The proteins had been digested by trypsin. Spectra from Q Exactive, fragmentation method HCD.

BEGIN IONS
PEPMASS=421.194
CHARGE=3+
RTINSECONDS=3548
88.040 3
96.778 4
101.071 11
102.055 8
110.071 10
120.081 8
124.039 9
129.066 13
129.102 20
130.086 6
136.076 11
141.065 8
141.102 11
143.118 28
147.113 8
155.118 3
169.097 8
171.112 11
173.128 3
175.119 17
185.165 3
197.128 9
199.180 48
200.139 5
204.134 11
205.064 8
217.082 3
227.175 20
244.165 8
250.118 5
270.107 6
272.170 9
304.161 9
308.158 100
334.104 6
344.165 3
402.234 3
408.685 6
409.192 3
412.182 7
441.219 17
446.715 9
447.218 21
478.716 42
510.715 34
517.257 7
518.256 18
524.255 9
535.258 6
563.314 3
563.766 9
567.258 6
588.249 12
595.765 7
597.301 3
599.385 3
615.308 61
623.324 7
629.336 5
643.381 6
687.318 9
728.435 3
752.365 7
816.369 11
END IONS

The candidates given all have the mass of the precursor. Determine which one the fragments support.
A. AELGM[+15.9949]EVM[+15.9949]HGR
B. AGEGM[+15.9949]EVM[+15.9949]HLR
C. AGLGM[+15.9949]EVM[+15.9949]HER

The answer is C. How many b and y ions match? 4 for A, 4 for B and 12 for C.

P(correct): 99%
Peaks accounted for:
478.716 → y8-CH4SO²⁺
510.715 → y8²⁺
175.119 → y1
441.219 → y3
129.066 → b2
588.249 → y4
816.369 → y6
101.071 → a2
110.071 → Imm-H
687.318 → y5
304.161 → y2
524.255 → y4-CH4SO
563.766 → y10-CH4SO²⁺
102.055 → Imm-E
623.324 → y5-CH4SO
752.365 → y6-CH4SO
595.765 → y10²⁺
408.685 → y6²⁺
334.104 → internal-GM[+15.9949]E
535.258 → y9-CH4SO²⁺
567.258 → y9²⁺
344.165 → y5²⁺